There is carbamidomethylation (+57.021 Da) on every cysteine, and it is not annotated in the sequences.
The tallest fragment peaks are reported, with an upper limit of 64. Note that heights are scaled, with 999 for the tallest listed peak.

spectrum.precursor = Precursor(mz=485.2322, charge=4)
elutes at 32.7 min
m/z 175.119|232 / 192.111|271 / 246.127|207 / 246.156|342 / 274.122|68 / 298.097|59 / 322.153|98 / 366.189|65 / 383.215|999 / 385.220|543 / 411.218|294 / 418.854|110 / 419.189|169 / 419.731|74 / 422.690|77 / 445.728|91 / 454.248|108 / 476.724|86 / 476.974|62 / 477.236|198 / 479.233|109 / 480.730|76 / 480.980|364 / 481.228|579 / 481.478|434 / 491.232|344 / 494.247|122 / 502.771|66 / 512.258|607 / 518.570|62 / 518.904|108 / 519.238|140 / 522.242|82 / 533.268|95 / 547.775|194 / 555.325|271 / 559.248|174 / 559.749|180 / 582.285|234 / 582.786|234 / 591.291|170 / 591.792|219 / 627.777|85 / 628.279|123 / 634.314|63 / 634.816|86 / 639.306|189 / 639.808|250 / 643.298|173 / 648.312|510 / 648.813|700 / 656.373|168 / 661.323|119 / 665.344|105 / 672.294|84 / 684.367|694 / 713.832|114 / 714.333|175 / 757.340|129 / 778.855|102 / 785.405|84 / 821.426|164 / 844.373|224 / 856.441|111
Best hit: RLDVAEHCLSNMEHAR, very strong, 99%
PTMs: only the fixed ones
Formula: C78H128N28O26S2
Theoretical neutral mass: 1936.8996 Da
Error: +0.0 ppm
Intensity explained: 88%
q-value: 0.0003
Measured neutral mass: 1936.900 Da
Explained peaks: y1 at 175.12, y3^2 at 192.11, int. CL-CO at 246.13, y2 at 246.16, int. CL at 274.12, int. HC at 298.10, y5^2 at 322.15, y3-NH3 at 366.19, y3 at 383.22, b3 at 385.22, b7^2 at 411.22, y10^3 at 418.85, y10^3 iso1 at 419.19, y7^2 at 422.69, y8^2 at 479.23, prec-H2O^4 at 480.73, prec-NH3^4 at 480.98, prec-NH3^4 iso1 at 481.23, prec-NH3^4 iso2 at 481.48, b8^2 at 491.23, y4-H2O at 494.25, y4 at 512.26, y13^3 at 518.57, y13^3 iso1 at 518.90, b13^3 at 519.24, b9^2 at 547.78, b5 at 555.33, y9^2 at 559.25, y9^2 iso1 at 559.75, b10-H2O^2 at 582.29, b10-H2O^2 iso1 at 582.79, b10^2 at 591.29, b10^2 iso1 at 591.79, y10^2 at 627.78, y10^2 iso1 at 628.28, b11-H2O^2 at 639.31, b11-H2O^2 iso1 at 639.81, y5 at 643.30, b11^2 at 648.31, b11^2 iso1 at 648.81, a6 at 656.37, b6 at 684.37, b12^2 at 713.83, b12^2 iso1 at 714.33, y6 at 757.34, b7 at 821.43, y7 at 844.37

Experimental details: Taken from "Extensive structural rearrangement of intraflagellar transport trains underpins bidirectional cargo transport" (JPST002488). Source organism: Chlamydomonas reinhardtii. Experimental condition: strain: CC-4422 (dhc1b-3, mt+); genotype: dhc1b-3 temperature-sensitive dynein-2 heavy chain mutant; material: cilia; treatment: 34 °C for 10 hours, in situ DSSO cross-linking; medium: Tris-acetate-phosphate (TAP); extract: DSSO cross-linked peptides, size exclusion chromatography fraction; fraction: SEC B12. Digest: trypsin. Spectra from Orbitrap Eclipse.